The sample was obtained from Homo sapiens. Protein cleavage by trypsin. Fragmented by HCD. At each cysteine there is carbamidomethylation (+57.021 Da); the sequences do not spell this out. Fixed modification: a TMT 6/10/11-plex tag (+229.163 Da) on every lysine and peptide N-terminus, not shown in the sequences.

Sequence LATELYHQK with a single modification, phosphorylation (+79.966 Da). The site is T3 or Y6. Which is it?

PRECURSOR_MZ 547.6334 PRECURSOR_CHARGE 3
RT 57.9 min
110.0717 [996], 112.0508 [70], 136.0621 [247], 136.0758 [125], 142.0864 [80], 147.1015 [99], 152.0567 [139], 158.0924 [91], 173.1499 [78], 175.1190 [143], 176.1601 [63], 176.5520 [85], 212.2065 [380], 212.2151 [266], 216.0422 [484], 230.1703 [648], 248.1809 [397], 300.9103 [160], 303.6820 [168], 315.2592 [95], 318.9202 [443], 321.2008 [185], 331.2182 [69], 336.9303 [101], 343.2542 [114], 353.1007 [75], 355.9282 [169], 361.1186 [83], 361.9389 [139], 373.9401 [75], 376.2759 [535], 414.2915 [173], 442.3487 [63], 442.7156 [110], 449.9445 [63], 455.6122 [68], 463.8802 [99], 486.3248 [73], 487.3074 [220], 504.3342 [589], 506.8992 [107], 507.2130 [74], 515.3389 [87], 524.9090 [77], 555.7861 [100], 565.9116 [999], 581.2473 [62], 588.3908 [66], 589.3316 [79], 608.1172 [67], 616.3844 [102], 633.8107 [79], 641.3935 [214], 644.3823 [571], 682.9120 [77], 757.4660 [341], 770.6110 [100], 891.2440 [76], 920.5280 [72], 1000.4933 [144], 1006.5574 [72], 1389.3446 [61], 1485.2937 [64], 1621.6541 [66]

What is seen for y4++ at 442.7156, b4+ at 644.3823 and b5+ at 757.4660 fits Y6 and does not fit T3. The modified site is Y6, giving LATELY[Phospho]HQK.

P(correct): 99%
Fragment matches: 376.2759 [y1+] | 504.3342 [y2+] | 641.3935 [y3+] | 321.2008 [y3++] | 442.7156 [y4++] | 343.2542 [b1+] | 414.2915 [b2+] | 515.3389 [b3+] | 644.3823 [b4+] | 757.4660 [b5+] | 1000.4933 [b6+] | 486.3248 [y2-H2O+] | 487.3074 [y2-NH3+] | 315.2592 [a1+] | 616.3844 [a4+] | 110.0717 [imm H] | 136.0758 [imm Y] | 216.0422 [imm Y(ph)] | 230.1703 [whole tag]